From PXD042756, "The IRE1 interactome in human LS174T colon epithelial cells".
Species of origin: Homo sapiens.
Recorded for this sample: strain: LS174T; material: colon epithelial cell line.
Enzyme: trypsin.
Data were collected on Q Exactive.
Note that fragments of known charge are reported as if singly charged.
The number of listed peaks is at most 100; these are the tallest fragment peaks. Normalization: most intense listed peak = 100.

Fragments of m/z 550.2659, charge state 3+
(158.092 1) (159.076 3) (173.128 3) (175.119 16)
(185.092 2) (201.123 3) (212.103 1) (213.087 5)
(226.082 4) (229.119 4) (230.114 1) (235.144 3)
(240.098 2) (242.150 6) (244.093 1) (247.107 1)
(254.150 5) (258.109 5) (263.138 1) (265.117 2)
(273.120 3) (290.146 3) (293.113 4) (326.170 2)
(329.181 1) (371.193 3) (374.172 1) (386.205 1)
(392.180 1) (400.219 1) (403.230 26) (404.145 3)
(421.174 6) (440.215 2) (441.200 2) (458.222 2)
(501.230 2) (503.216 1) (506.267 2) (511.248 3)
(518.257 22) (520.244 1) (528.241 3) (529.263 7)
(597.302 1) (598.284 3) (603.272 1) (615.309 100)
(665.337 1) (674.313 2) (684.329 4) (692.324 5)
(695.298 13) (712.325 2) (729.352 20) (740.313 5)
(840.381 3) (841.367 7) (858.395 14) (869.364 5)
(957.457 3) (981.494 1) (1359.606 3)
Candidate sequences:
1. ASLQEYVENPDLDR [high, 99%]
Mods: none; Molecular formula: C70H109N19O27; Monoisotopic mass: 1647.7740 Da; Precursor error: +1.1 ppm; Intensity explained: 88%; Backbone bonds with an ion: 11 of 13; Protein: Serine/threonine-protein kinase/endoribonuclease IRE2 (ERN2, Q76MJ5); Protein's organism: Homo sapiens; Measured neutral mass: 1647.776 Da; Order taken from the database: A1-S2, L3-Q4
Assignments: y1-NH3 158.092, b2 159.076, int. SL-CO 173.128, y1 175.119, int. PD-CO 185.092, int. SL 201.123, int. NP 212.103, int. PD 213.087, int. EN-H2O 226.082, int. VE 229.119, int. QE-CO 230.114, int. YV-CO 235.144, int. QE-H2O 240.098, int. LQ 242.150, int. EN 244.093, b3-H2O 254.150, int. QE 258.109, int. YV 263.138, int. EY-CO 265.117, y2-NH3 273.120, y2 290.146, int. EY 293.113, int. PDL 326.170, int. SLQ 329.181, int. LQE 371.193, int. EYV-H2O 374.172, y3-NH3 386.205, int. EYV 392.180, b4 400.219, y3 403.230, int. QEY 421.174, int. VENP 440.215, int. PDLD 441.200, int. SLQE 458.222, y4-NH3 501.230, b5-H2O 511.248, y4 518.257, b5 529.263, y5-H2O 597.302, y5-NH3 598.284, y5 615.309, b6-H2O 674.313, b6 692.324, y6-NH3 712.325, y6 729.352, y7-H2O 840.381, y7-NH3 841.367, y7 858.395, y8 957.457, y11-H2O 1359.606